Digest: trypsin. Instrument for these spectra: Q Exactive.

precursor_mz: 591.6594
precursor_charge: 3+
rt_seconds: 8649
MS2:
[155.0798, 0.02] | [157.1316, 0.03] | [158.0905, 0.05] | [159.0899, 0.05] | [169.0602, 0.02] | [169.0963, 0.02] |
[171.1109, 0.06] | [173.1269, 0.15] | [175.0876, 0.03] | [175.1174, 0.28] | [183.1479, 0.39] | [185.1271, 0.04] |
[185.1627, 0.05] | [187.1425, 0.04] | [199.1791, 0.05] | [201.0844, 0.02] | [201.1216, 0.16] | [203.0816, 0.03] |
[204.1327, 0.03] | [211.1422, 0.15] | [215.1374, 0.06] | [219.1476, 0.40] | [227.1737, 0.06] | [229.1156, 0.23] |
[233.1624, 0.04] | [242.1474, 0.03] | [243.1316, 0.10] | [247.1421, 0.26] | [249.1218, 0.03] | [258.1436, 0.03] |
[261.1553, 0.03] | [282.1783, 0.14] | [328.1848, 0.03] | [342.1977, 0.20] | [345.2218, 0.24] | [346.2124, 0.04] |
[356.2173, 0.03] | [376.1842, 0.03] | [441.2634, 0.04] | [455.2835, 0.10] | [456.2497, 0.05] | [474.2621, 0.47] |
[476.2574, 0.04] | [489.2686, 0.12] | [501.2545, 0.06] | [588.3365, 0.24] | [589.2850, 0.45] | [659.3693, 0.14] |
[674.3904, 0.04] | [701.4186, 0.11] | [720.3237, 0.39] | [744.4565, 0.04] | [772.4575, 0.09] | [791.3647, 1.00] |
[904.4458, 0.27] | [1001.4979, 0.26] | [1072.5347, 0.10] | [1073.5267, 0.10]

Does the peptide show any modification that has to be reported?
No reportable modification.

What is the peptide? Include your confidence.
FVVELIAPIAMDEGLR
Certainty: 99%

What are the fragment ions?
{"y7": 791.3647, "y4": 474.2621, "y5": 589.2850, "a2": 219.1476, "int(PI-CO)": 183.1479, "y6": 720.3237, "y1": 175.1174, "y8": 904.4458, "y9": 1001.4979, "b2": 247.1421, "y3": 345.2218, "b5": 588.3365, "int(VE)": 229.1156, "int(VEL)": 342.1977, "int(VE-CO)": 201.1216, "int(PI)": 211.1422, "int(IAP)": 282.1783, "b6": 701.4186, "int(EL)": 243.1316, "int(VELI)": 455.2835, "y10": 1072.5347, "b7": 772.4575, "int(LI)": 227.1737, "int(GL)": 171.1109, "int(EL-CO)": 215.1374, "y9^2+": 501.2545, "y1-NH3": 158.0905, "y4-H2O": 456.2497, "int(LI-CO)": 199.1791, "a7": 744.4565, "b3": 346.2124, "int(IA)": 185.1271, "int(VVEL)": 441.2634, "int(AM-CO)": 175.0876, "int(VVE)": 328.1848, "int(AM)": 203.0816, "int(ELI)": 356.2173, "int(IA-CO)": 157.1316, "int(AP)": 169.0963}

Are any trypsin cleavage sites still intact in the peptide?
None present.